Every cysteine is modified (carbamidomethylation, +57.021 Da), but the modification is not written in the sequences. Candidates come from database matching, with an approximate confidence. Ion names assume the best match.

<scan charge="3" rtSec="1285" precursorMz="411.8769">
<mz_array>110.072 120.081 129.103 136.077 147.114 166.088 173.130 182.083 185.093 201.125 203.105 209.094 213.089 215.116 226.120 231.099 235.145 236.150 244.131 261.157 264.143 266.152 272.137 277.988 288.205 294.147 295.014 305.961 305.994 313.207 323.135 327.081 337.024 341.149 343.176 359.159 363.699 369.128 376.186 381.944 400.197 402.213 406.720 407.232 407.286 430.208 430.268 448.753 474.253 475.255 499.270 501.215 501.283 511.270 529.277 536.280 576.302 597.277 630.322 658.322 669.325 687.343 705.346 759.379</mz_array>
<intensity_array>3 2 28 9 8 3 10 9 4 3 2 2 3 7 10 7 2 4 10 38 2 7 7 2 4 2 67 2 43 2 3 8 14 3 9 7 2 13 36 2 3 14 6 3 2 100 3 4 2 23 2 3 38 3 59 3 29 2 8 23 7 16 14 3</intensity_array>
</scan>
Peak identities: 147.114 y1 +K, 261.157 y2 +N, 376.186 y3 +D, 475.255 y4 +V, 576.302 y5 +T, 705.346 y6 +E, 272.137 b2 +RN(+0.98), 343.176 b3 +A, 430.208 b4 +S, 529.277 b5 +V, 658.322 b6 +E, 129.103 y1-H2O, 244.131 y2-NH3, 359.159 y3-NH3, 687.343 y6-H2O, 511.270 b5-H2O, 402.213 a4, 501.283 a5, 630.322 a6, 173.130 TV-CO internal, 201.125 TV internal, 203.105 ET-CO internal, 213.089 ET-H2O internal, 231.099 ET internal
Candidate: RN(+0.98)ASVETVDNK (prob. 0.99)
Calculated mass: 1232.5997 Da; Precursor mass error: +7.4 ppm; Intensity explained: 64%; Backbone bonds with an ion: 9 of 10; From protein: Uncharacterized protein C11orf24 (C11orf24, Q96F05); Protein positions: 40-50

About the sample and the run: The sample was prepared from Homo sapiens. Proteolytic enzyme: trypsin. Frag. method: HCD.